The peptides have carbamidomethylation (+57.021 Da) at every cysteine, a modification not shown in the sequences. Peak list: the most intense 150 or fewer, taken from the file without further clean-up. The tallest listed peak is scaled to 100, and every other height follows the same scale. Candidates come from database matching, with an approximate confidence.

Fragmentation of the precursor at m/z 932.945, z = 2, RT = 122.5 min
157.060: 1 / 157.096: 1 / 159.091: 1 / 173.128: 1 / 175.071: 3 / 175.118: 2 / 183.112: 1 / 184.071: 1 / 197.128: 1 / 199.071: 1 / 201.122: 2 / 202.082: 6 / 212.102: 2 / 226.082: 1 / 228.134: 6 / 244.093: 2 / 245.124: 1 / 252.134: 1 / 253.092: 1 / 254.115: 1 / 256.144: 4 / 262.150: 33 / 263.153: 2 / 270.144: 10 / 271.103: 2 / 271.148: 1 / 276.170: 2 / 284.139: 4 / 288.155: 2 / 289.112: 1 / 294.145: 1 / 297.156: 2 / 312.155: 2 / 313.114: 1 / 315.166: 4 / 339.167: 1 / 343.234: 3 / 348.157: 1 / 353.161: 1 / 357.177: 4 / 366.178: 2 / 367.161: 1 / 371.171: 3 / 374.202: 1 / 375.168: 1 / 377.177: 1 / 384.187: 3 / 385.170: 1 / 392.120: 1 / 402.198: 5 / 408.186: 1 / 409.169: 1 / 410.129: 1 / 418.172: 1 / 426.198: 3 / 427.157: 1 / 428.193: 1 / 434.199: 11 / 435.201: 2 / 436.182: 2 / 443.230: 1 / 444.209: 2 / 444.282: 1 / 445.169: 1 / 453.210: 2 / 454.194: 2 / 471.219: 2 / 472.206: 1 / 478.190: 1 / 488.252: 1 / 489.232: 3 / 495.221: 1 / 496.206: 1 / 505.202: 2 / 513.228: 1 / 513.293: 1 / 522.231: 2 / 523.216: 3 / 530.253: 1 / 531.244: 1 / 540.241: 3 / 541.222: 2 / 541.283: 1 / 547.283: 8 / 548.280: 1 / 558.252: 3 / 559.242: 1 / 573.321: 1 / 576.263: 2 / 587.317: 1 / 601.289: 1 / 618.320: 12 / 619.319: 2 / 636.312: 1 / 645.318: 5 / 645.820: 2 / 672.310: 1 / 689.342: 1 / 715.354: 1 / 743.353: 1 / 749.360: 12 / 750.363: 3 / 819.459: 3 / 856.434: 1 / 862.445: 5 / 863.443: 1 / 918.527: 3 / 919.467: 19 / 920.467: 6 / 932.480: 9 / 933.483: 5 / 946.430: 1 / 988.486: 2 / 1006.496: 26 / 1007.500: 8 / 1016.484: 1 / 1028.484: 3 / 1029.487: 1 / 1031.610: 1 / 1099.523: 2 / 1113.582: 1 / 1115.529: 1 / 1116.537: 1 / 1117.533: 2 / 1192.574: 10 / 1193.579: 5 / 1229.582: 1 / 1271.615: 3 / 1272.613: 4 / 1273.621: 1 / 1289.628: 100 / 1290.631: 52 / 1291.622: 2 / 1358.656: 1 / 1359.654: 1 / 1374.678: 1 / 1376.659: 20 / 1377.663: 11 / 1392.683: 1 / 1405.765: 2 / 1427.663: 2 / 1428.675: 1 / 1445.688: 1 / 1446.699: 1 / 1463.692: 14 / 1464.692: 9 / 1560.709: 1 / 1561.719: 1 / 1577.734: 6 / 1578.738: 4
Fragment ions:
175.12: y1
262.15: y2
988.49: y9
1116.54: y10
1376.66: y12
374.20: b3
489.23: b4
749.36: b6
245.12: y2-NH3
1099.52: y10-NH3
1358.66: y12-H2O
1359.65: y12-NH3
471.22: b4-H2O
946.43: b8-H2O
263.15: y2+i
750.36: b6+i
1377.66: y12+i
Top candidate: LYPDM[Oxidation]LQSSSQLSHSR (high)
Modified residues: oxidation on M5; Elemental formula: C78H125N23O28S; Calculated monoisotopic mass: 1863.8785 Da; Bonds covered: 6 of 15; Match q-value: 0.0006; Organism: Homo sapiens

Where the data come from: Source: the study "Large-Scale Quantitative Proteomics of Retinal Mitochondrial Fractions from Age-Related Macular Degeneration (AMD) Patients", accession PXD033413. The sample under study is from Homo sapiens. Sample conditions: material: retinal pigment epithelium, organelle-enriched fraction; clinical group: early AMD (Minnesota Grading System stage 2). Proteins were subjected to digestion with trypsin. For these measurements the instrument was Orbitrap Fusion Lumos.